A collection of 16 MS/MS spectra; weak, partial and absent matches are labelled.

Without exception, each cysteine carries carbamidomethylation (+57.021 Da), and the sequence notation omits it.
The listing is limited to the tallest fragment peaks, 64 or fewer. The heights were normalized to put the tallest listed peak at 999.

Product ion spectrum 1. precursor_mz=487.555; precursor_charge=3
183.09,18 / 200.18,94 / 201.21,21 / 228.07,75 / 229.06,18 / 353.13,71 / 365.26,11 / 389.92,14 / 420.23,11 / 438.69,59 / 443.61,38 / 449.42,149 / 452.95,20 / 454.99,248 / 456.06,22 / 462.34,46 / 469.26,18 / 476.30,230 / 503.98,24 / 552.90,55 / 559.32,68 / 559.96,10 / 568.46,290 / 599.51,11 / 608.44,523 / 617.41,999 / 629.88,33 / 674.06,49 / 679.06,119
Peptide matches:
1) NIEDIFSSGS(ph)RR (0.60)
2) NIEDIFS(ph)SGSRR (0.20)
3) NIEDIFSS(ph)GSRR (0.15)
The peaks do not settle the modification site.
Ion assignments under the best match:
- a2, 200.18
- b2, 228.07
- y7 2+, 438.69
- parent-H3PO4 3+, 454.99
- y9-H3PO4 2+, 503.98
- y9 2+, 552.90
- y10-H3PO4 2+, 568.46
- y10-H2O 2+, 608.44
- y10 2+, 617.41
- y11 2+, 674.06

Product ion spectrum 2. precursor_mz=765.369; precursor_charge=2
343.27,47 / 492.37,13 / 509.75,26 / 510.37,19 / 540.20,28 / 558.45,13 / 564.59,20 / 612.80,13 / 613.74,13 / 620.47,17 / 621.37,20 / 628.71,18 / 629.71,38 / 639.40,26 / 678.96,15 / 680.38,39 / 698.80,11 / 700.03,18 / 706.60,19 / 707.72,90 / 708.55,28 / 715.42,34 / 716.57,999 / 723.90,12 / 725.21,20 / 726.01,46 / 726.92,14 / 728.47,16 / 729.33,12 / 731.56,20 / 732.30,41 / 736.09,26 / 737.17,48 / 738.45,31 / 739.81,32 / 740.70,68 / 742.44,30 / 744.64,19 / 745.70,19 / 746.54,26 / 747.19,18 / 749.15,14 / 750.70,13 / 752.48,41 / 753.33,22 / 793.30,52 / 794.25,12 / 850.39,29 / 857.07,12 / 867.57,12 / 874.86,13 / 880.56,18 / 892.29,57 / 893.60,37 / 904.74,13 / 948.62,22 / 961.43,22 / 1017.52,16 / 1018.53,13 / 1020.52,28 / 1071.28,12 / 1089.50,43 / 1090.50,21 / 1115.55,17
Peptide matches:
1) (ac)-MLQHQIVQS(ph)PAR (0.99)
Molecular formula: C62H105N20O21PS
Protein: Mediator of RNA polymerase II transcription subunit 4 (MED4, Q9LZ00)
Ion assignments:
- y3, 343.27
- y5-H3PO4, 540.20
- y6-H3PO4, 639.40
- b5, 680.38
- parent-H3PO4 2+, 716.57
- y6, 737.17
- y7-H3PO4, 752.48
- y7-H3PO4 M+1, 753.33
- b6, 793.30
- b6 M+1, 794.25
- y7, 850.39
- b7, 892.29
- y8-NH3, 961.43
- y9-H3PO4, 1017.52
- y9-H3PO4 M+1, 1018.53
- b8, 1020.52
- b9-H3PO4, 1089.50
- b9-H3PO4 M+1, 1090.50

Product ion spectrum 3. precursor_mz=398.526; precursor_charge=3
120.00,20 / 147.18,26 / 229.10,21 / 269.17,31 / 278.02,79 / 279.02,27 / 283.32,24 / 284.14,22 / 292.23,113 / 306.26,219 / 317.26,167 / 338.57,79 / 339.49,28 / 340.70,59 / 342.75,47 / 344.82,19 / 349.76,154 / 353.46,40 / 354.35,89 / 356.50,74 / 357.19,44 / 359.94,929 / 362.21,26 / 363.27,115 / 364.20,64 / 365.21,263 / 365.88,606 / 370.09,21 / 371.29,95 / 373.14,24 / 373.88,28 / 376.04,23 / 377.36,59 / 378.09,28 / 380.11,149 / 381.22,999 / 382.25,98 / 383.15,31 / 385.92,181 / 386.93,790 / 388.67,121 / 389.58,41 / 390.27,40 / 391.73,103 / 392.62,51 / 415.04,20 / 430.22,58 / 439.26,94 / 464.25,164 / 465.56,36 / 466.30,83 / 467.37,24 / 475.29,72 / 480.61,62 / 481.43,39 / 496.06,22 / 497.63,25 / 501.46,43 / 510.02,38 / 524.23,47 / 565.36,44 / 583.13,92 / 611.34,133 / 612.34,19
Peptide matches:
1) KS(ph)SLSFM(ox)GIK (0.70)
2) KSS(ph)LSFM(ox)GIK (0.25)
The peaks do not settle the modification site.
Ion assignments under the best match:
- immonium F, 120.00
- y1, 147.18
- b5 2+, 292.23
- y5 2+, 306.26
- y3, 317.26
- y6 2+, 349.76
- b3-H2O, 365.21
- b7-H3PO4 2+, 390.27
- b7 2+, 439.26
- y4, 464.25
- b9-H3PO4 2+, 475.29
- b5, 583.13
- y5, 611.34
- y5 M+1, 612.34

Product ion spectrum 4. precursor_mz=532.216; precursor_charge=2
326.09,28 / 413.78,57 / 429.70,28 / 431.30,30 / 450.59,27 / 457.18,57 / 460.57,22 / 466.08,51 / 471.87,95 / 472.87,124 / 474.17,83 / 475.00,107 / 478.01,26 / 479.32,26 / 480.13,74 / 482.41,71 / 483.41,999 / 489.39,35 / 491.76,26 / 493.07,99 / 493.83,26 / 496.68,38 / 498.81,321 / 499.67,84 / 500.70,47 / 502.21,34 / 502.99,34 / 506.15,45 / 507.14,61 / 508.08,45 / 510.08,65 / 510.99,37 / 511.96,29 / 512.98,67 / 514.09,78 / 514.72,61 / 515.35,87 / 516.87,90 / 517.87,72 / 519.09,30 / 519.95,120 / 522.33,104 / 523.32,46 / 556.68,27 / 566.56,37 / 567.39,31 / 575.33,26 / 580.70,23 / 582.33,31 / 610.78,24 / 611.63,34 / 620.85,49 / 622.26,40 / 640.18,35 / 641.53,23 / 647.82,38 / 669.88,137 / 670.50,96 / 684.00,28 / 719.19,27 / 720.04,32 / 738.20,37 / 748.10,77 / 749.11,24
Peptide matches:
1) GPGNYS(ph)FNK (0.75)
Ion assignments:
- b4, 326.09
- parent-H3PO4 2+, 483.41

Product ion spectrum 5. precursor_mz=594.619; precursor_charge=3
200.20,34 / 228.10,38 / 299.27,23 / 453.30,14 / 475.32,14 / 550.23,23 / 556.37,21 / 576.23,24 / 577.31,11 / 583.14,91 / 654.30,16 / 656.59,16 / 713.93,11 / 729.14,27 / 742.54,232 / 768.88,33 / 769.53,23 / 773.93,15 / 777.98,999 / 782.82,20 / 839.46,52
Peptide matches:
1) NLAGDVIGT(ph)RTEAADAK (0.55)
2) NLAGDVIGTRT(ph)EAADAK (0.45)
The peaks do not settle the modification site.
Ion assignments under the best match:
- b2, 228.10
- b3, 299.27
- y5, 475.32
- y10 2+, 550.23
- y15-H3PO4 2+, 729.14
- y14 2+, 742.54
- y15-H2O 2+, 768.88
- y15 2+, 777.98
- b15 2+, 782.82

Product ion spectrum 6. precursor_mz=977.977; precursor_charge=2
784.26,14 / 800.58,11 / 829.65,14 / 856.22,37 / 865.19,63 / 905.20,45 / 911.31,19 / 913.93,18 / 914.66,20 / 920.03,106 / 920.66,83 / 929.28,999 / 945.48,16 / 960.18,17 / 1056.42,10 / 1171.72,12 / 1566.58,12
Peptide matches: unknown

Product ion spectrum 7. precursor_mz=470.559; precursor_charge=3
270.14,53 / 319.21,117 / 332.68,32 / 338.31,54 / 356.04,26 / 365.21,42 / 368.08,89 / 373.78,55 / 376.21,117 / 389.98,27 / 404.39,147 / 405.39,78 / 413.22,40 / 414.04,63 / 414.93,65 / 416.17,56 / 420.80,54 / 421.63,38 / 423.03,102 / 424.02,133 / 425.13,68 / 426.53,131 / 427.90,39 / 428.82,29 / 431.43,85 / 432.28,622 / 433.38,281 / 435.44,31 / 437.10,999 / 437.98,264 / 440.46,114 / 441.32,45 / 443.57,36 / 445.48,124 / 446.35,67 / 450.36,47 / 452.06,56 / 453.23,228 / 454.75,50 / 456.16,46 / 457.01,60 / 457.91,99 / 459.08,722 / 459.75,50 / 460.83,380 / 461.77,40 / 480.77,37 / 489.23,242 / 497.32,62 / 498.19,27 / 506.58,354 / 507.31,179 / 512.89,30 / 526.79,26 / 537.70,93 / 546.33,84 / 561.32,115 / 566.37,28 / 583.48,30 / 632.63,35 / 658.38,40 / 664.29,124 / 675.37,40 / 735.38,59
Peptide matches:
1) RLS(ph)LNANQNGSR (0.99)
Molecular formula: C52H93N22O22P
Ion assignments:
- b2, 270.14
- y3, 319.21
- b6 2+, 368.08
- b7-H3PO4 2+, 376.21
- b3, 437.10
- b3 M+1, 437.98
- b8-H3PO4 2+, 440.46
- b8 2+, 489.23
- b9-H3PO4 2+, 497.32
- b9 2+, 546.33
- y5, 561.32
- b5, 664.29
- y6, 675.37
- b6, 735.38

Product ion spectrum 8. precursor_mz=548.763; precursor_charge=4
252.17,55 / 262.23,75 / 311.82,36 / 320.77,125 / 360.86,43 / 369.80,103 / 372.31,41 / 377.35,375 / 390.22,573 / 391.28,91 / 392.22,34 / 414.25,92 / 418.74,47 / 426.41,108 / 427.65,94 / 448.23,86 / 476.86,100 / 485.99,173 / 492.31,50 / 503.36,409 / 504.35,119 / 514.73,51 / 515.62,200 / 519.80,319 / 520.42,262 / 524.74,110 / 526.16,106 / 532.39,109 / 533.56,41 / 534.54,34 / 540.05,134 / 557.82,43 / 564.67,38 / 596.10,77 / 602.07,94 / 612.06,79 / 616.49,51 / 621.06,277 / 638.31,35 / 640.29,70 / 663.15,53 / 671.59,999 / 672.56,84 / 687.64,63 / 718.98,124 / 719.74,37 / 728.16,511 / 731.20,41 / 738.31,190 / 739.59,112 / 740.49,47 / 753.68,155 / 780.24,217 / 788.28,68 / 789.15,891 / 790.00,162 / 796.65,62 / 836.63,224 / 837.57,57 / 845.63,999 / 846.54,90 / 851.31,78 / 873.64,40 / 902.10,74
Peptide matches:
1) TRSS(ph)PELTETHGEALLQSR (0.75)
2) TRS(ph)SPELTETHGEALLQSR (0.20)
The peaks do not settle the modification site.
Ion assignments under the best match:
- y2, 262.23
- b6-H3PO4 2+, 320.77
- b6 2+, 369.80
- y3-H2O, 372.31
- b7-H3PO4 2+, 377.35
- y3, 390.22
- y3 M+1, 391.28
- b4-H3PO4 or y11 3+, 414.25
- b7 2+, 426.41
- y12 3+, 448.23
- b8 2+, 476.86
- b9-H3PO4 2+, 492.31
- y4, 503.36
- y4 M+1, 504.35
- b9-H2O 2+, 532.39
- y5, 616.49
- y11 2+, 621.06
- y12 2+, 671.59
- y13 2+, 728.16
- b6, 738.31
- b13 2+, 753.68
- b14 2+, 789.15
- b15-H3PO4 2+, 796.65
- b15-H2O 2+, 836.63
- b15 2+, 845.63
- b7, 851.31
- y8, 873.64
- b16 2+, 902.10

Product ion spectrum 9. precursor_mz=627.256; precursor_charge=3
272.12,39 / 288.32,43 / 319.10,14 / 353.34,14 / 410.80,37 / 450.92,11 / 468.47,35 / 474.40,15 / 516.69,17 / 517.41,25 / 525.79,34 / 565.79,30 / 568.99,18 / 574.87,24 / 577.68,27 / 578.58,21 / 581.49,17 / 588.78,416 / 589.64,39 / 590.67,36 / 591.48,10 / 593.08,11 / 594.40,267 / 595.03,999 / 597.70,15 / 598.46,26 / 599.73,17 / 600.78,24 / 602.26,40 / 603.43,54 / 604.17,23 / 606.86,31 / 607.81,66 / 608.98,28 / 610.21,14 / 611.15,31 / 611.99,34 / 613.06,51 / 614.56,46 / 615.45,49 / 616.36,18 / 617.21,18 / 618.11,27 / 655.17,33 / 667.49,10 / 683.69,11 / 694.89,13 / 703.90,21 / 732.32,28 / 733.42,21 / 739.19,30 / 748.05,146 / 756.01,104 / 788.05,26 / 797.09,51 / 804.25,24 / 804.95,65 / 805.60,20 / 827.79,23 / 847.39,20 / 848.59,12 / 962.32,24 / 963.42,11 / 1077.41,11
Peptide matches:
1) RDHRAS(ph)DDDEEGEIR (0.99)
Molecular formula: C69H111N26O34P
Ion assignments:
- b2, 272.12
- y2, 288.32
- b7-H3PO4 2+, 410.80
- b8-H3PO4 2+, 468.47
- b8 2+, 517.41
- b9-H3PO4 2+, 525.79
- b9 2+, 574.87
- parent-H3PO4 3+, 595.03
- y5, 603.43
- b11-H3PO4 2+, 655.17
- b11 2+, 703.90
- b13-H3PO4 2+, 748.05
- y13-H3PO4 2+, 756.01
- y7, 847.39

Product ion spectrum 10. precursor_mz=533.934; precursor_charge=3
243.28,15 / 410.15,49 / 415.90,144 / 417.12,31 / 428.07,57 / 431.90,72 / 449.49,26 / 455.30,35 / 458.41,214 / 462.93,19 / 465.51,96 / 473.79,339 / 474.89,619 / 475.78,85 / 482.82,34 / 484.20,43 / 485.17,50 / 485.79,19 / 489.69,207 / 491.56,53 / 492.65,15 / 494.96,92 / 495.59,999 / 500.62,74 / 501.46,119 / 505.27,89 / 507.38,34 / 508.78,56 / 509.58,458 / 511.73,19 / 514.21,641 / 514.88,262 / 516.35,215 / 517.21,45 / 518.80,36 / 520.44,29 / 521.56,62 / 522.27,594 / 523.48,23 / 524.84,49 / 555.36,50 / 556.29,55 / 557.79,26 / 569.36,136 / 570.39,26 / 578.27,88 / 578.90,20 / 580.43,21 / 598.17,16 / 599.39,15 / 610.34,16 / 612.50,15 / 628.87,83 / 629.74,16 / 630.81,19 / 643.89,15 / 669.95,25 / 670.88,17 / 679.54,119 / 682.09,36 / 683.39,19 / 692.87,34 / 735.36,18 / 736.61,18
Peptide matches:
1) QNTTKPPPS(ph)PSPLR (0.95)
Molecular formula: C66H111N20O24P
Protein: UDP-glucuronic acid decarboxylase 3 (UXS3, Q9FIE8)
Ion assignments:
- y4-NH3, 455.30
- y9-H3PO4 2+ or y8 2+, 465.51
- parent-H3PO4 3+, 501.46
- y9-H2O 2+, 505.27
- y9 2+, 514.21
- b9 2+, 516.35
- y5, 569.36
- y5 M+1, 570.39
- y10 2+, 578.27
- y11 2+, 628.87
- y12 2+, 679.54

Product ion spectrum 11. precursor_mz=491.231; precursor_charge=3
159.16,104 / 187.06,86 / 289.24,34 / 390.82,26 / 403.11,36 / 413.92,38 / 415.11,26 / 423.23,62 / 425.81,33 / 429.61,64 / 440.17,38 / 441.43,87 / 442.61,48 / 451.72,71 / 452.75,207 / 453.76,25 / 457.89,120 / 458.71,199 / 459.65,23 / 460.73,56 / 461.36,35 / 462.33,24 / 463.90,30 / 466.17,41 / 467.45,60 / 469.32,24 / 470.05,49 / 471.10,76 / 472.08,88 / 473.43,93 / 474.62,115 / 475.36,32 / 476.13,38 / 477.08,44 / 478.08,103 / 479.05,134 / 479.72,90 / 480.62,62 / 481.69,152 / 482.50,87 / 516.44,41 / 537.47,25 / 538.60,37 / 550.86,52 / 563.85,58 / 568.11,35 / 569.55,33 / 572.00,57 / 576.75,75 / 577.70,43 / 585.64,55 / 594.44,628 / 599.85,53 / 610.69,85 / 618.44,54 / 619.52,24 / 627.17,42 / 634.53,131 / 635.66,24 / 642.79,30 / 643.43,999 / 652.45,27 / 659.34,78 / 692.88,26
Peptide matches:
1) SVSS(ph)GEKVESLNR (0.90)
2) SVS(ph)SGEKVESLNR (0.05)
The peaks do not settle the modification site.
Molecular formula: C56H99N18O26P
Ion assignments under the best match:
- a2, 159.16
- b2, 187.06
- y2, 289.24
- parent-H3PO4 3+, 458.71
- y11-H3PO4 2+, 594.44
- y5, 618.44
- y5 M+1, 619.52
- b6, 627.17
- y11-H2O 2+, 634.53
- y11 2+, 643.43

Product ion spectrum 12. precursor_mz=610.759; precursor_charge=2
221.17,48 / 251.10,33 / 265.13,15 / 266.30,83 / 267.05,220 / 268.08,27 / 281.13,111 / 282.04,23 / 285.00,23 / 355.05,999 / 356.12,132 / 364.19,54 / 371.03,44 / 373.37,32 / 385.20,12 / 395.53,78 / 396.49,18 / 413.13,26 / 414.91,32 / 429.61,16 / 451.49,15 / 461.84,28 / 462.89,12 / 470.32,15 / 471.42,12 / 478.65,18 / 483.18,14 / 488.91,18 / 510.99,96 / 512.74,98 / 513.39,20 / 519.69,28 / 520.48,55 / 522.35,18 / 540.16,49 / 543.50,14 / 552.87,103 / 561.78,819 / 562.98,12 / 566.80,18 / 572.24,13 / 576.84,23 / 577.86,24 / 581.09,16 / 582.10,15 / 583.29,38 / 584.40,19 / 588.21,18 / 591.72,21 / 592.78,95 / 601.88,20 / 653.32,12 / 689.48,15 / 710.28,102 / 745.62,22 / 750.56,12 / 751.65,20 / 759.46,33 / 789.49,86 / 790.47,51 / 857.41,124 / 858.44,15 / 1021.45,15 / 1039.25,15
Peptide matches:
1) S(ph)PVFGLS(ph)PTR (0.95)
Molecular formula: C48H79N13O20P2
Ion assignments:
- b3-H3PO4, 266.30
- b3, 364.19
- y3, 373.37
- b4-H3PO4, 413.13
- b5-H3PO4, 470.32
- b4, 510.99
- y4, 540.16
- parent-H3PO4 2+, 561.78
- b6-H3PO4, 583.29
- b6-H3PO4 M+1, 584.40
- parent-H2O 2+, 601.88
- y6, 710.28
- y7-H3PO4, 759.46
- y7, 857.41

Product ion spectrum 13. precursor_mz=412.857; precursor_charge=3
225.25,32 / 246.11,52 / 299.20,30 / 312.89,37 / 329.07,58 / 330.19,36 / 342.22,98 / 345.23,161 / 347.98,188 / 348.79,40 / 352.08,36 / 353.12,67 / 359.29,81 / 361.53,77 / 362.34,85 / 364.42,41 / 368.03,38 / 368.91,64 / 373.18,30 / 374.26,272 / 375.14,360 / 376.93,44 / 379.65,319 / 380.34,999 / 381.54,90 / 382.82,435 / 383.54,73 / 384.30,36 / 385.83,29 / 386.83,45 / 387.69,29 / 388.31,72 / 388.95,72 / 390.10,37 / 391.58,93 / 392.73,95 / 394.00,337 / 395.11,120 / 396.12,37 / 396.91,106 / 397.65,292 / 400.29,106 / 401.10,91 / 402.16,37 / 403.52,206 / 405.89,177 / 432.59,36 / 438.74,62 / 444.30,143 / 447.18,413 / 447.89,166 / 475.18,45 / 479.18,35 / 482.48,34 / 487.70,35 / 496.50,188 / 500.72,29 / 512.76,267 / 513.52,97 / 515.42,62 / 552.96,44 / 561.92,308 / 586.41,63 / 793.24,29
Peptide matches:
1) GGMTS(ph)HAAVVAR (0.60)
2) GGMT(ph)SHAAVVAR (0.40)
The peaks do not settle the modification site.
Ion assignments under the best match:
- b7-H3PO4 2+, 312.89
- y3, 345.23
- y7 2+, 362.34
- y10 3+, 375.14
- parent-H3PO4 3+, 380.34
- y11 3+, 394.00
- y8-H3PO4 2+ or b8 2+, 396.91
- y4, 444.30
- y9 2+ or b10 2+, 496.50
- y10-H3PO4 2+, 512.76
- y5, 515.42
- y10 2+, 561.92
- y6, 586.41
- b8, 793.24

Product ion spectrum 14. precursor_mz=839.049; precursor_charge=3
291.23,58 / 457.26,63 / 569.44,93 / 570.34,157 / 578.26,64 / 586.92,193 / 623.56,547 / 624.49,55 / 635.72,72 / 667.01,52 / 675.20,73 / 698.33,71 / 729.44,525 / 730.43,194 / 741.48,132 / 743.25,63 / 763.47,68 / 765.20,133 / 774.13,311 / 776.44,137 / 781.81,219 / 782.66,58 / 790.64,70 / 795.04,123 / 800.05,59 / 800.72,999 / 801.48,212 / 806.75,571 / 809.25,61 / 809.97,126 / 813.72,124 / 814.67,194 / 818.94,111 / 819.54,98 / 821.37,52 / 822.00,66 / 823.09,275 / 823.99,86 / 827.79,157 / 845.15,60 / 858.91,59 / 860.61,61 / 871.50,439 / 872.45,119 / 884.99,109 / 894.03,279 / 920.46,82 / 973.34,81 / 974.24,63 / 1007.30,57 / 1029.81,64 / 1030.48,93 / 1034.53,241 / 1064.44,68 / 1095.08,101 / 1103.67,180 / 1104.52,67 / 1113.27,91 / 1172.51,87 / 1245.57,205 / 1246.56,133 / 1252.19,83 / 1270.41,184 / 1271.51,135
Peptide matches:
1) DGHFLKTS(ph)CGSPNYAAPEVISGK (0.80)
2) DGHFLKTSCGS(ph)PNYAAPEVISGK (0.15)
3) DGHFLKT(ph)SCGSPNYAAPEVISGK (0.05)
The peaks do not settle the modification site.
Ion assignments under the best match:
- y3, 291.23
- b4, 457.26
- b5, 570.34
- b11-H3PO4 2+, 586.92
- y12 2+, 623.56
- y13 2+, 667.01
- b6, 698.33
- y7, 729.44
- y7 M+1, 730.43
- b13 2+, 741.48
- b14-H3PO4 2+, 774.13
- y21 3+, 781.81
- y22 3+ or y8, 800.72
- parent-H3PO4 3+, 806.75
- b15-H3PO4 2+, 809.25
- b14 2+, 823.09
- b16-H3PO4 2+, 845.15
- y17-H3PO4 2+, 860.61
- y9, 871.50
- y9 M+1, 872.45
- b16-H2O 2+, 884.99
- b16 2+, 894.03
- y18 2+, 973.34
- y10, 1034.53
- b20-H3PO4 2+, 1064.44
- y20 2+, 1103.67
- b20 2+, 1113.27
- b11-H3PO4 or y21 2+, 1172.51
- y12, 1245.57
- y12 M+1, 1246.56
- b11, 1270.41
- b11 M+1, 1271.51

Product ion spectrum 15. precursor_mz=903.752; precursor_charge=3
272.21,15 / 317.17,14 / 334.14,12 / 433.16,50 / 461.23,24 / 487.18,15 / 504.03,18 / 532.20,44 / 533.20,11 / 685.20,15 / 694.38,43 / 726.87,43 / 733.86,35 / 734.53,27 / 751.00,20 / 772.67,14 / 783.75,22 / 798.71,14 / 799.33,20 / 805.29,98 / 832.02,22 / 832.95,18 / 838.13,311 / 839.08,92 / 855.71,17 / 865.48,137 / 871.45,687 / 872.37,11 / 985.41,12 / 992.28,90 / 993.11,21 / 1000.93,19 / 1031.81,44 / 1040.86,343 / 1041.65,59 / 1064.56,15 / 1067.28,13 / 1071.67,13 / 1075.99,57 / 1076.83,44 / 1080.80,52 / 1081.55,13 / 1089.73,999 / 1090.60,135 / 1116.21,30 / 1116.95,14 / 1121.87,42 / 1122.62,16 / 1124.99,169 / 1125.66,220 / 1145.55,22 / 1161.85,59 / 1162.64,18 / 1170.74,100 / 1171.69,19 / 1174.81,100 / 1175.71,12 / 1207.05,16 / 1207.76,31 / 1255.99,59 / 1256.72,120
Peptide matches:
1) VVYVAPPRPPS(ph)PVREGSEEGSS(ph)PR (0.70)
2) VVYVAPPRPPS(ph)PVREGSEEGS(ph)SPR (0.15)
3) VVYVAPPRPPS(ph)PVREGS(ph)EEGSSPR (0.10)
The peaks do not settle the modification site.
Protein: Vesicle-associated protein 1-2 (PVA12, Q9SHC8)
Ion assignments under the best match:
- y13 2+, 733.86
- y21 3+, 783.75
- y22-H3PO4 3+, 805.29
- y22 3+, 838.13
- parent-H3PO4 3+, 871.45
- y18-H3PO4 2+ or y17 2+, 992.28
- y19-H3PO4 2+ or y18 2+, 1040.86
- y19-H2O 2+, 1080.80
- y19 2+, 1089.73
- y20-H2O 2+, 1116.21
- y20 2+, 1124.99
- b22-H3PO4 2+, 1170.74
- y21 2+, 1174.81

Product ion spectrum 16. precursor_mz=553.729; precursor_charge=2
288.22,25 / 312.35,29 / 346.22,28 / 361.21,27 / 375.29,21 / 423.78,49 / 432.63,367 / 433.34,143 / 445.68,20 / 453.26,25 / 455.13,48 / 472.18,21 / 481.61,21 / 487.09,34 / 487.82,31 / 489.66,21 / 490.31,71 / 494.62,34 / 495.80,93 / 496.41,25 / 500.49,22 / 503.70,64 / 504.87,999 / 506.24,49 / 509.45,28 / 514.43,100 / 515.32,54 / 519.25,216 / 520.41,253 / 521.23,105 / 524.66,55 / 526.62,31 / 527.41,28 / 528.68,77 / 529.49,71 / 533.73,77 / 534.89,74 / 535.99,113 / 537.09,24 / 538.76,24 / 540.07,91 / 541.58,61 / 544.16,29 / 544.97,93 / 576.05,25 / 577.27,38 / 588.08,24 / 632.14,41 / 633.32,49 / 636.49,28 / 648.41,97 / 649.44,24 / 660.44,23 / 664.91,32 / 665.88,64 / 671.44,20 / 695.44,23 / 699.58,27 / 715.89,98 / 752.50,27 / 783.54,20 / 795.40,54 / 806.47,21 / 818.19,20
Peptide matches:
1) S(ph)GSFESGSLR (0.50)
2) SGS(ph)FESGSLR (0.50)
The peaks do not settle the modification site.
Ion assignments under the best match:
- y2, 288.22
- b4-H3PO4, 361.21
- y3, 375.29
- y4 or y8-H2O 2+, 432.63
- b5-H3PO4, 490.31
- parent-H3PO4 2+, 504.87
- y5, 519.25
- parent-H2O 2+, 544.97
- b6-H3PO4, 577.27
- y6, 648.41
- y6 M+1, 649.44
- y7, 795.40

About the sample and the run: In terms of species, the sample is from Arabidopsis thaliana. Guard cell protoplasts stopped with TCA; urea lysis, reduction/alkylation, Lys-C/trypsin digestion, phosphopeptide enrichment by HAMMOC (lactic acid-modified titania); nanoLC-MS/MS on C18, LTQ-Orbitrap, DDA top-10. Protease: trypsin. The peptides were measured on LTQ Orbitrap. Low-resolution MS/MS; allow 0.5 m/z on fragment masses.